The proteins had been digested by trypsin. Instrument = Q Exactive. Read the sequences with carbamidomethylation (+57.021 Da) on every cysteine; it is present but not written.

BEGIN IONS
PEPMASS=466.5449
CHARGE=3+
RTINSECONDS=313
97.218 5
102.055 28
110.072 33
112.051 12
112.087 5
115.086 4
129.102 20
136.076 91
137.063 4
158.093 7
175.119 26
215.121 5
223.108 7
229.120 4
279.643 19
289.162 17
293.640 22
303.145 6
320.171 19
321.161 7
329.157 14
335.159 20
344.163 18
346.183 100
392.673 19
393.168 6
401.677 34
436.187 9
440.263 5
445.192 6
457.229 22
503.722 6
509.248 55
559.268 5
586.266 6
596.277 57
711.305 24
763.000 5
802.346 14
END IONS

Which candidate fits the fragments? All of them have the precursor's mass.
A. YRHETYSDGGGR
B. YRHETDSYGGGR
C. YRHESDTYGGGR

YRHETDSYGGGR, candidate B. Matched b and y ions by option: 10 for A, 15 for B and 10 for C.

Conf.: secure, 99%
Ions assigned: [(102.055, "immonium E"), (110.072, "immonium H"), (112.087, "immonium R-17"), (136.076, "immonium Y"), (158.093, "y1-17"), (175.119, "y1"), (229.120, "b3(2+)"), (289.162, "y3"), (293.640, "b4(2+)"), (303.145, "b2-17"), (320.171, "b2"), (329.157, "y4-17"), (335.159, "b5-18(2+)"), (344.163, "b5(2+)"), (346.183, "y4"), (392.673, "b6-18(2+)"), (393.168, "b6-17(2+)"), (401.677, "b6(2+)"), (436.187, "b7-18(2+)"), (445.192, "b7(2+)"), (457.229, "b3"), (509.248, "y5"), (586.266, "b4"), (596.277, "y6"), (711.305, "y7"), (802.346, "b6")]